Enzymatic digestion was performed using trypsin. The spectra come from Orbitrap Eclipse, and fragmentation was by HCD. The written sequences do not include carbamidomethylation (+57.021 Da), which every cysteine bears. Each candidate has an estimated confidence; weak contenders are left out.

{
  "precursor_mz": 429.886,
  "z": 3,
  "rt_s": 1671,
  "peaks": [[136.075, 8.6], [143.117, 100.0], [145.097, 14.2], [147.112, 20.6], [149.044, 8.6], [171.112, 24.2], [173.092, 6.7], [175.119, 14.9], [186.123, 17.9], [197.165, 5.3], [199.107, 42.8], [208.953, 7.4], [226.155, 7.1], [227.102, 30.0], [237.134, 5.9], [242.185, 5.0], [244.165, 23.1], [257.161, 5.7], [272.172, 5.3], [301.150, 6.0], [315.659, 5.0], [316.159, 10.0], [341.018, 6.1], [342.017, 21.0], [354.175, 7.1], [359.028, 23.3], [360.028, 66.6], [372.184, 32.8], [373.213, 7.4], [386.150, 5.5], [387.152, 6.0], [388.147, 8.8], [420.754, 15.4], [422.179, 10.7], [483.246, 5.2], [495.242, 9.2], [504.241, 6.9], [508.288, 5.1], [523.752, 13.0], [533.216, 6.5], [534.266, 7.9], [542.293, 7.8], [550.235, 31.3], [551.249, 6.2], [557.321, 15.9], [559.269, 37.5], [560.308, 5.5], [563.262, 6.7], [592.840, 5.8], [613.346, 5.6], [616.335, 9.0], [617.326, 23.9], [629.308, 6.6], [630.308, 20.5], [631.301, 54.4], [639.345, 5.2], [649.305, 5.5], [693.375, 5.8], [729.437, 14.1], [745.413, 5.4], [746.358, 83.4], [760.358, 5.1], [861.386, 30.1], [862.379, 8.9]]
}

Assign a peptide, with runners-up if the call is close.
GLAGKDPVQCSR
Conf.: 99%

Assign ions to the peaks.
a2	143.117
b2	171.112
y1	175.119
internal-GK	186.123
internal-AGK	257.161
internal-GKD	301.150
internal-AGKD	372.184
y3	422.179
y8++	495.242
y9++	523.752
y4-NH3	533.216
b6	542.293
y4	550.235
y10++	559.269
y5-H2O	631.301
b7	639.345
y5	649.305
y6	746.358
y7	861.386

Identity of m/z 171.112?
Ion b2 is the peak at m/z 171.112: the first 2 residues (GL), charge 1+.